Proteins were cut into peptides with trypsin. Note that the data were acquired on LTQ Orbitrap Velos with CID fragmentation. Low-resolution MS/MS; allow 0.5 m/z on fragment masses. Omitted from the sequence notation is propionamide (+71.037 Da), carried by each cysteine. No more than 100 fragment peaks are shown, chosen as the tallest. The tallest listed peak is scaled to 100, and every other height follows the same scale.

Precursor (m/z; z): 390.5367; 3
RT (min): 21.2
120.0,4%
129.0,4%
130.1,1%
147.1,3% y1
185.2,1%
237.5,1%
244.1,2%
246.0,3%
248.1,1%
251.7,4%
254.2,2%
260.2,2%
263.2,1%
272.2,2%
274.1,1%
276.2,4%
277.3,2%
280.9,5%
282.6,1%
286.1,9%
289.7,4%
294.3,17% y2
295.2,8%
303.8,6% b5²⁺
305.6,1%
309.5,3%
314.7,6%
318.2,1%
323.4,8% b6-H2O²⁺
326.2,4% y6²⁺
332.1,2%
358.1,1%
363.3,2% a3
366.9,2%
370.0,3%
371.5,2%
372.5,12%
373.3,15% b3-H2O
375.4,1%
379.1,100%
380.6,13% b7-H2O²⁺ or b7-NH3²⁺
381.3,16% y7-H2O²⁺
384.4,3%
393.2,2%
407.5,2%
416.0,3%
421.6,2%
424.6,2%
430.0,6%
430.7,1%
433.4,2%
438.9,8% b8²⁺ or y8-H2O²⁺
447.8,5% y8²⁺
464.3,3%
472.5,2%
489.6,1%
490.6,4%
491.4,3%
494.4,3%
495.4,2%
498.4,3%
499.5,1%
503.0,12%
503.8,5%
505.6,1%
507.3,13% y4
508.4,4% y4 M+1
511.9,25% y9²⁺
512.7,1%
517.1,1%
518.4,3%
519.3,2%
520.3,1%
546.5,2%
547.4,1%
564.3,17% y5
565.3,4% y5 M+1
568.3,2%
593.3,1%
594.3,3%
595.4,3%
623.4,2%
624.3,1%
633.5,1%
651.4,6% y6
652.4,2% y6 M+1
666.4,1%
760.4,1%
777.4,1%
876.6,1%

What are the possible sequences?
1) FKDQSGNVFK [99%]

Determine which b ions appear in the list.
b5.

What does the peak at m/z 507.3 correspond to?
At m/z 507.3: y4, corresponding to the last 4 residues (NVFK), charge 1+.